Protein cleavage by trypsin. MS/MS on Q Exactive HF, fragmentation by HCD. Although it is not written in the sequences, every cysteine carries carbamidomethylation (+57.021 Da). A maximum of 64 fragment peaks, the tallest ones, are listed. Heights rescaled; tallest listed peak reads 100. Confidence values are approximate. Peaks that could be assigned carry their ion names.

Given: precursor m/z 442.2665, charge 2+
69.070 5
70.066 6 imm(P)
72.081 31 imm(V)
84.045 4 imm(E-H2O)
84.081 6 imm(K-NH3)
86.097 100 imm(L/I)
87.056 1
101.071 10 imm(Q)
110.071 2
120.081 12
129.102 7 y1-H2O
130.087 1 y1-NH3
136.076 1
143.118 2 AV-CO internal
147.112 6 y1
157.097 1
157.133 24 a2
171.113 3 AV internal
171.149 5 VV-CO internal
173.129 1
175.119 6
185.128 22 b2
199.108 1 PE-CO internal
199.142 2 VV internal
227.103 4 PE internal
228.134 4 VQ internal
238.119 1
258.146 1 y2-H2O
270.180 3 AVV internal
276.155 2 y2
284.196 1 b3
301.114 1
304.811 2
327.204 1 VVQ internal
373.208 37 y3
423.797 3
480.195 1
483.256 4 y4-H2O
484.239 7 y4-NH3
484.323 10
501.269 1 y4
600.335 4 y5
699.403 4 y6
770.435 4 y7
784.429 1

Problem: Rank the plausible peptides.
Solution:
* IAVVQPEK [0.99]